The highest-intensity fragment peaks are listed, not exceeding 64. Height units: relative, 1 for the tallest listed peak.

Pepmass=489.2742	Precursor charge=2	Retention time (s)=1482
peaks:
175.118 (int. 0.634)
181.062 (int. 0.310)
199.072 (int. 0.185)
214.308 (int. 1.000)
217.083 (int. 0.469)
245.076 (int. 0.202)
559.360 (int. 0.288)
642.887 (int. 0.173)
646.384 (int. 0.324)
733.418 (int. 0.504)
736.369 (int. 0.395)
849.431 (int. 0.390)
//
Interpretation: KLAFVEDR, probability 0.99
PTMs: none; Explained intensity: 35%; From protein: Type 1 encapsulin shell protein (enc, I6WZG6); Protein positions: 110-117; Protein's organism: Mycobacterium tuberculosis; Observed mass: 976.534 Da; Order not fixed by the main ion series: A3-V5, E6-D7
Interpreted peaks:
- y1, 175.118
- b5, 559.360
- y6, 736.369
- y7, 849.431

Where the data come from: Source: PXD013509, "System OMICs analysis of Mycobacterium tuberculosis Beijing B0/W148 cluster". Species of origin: Mycobacterium tuberculosis. Proteogenomic and multi-omics characterisation of Mycobacterium tuberculosis strain RUS_B0, a representative of the Beijing B0/W148 cluster, compared with reference strain H37Rv. Label-free proteomics of cultured cells was combined with genome and RNA-seq data to find expression differences, correct gene start sites and identify new genes; the H37Rv proteome came from a separate dataset. Enzymatic digestion was performed using trypsin. Instrument used: Q Exactive.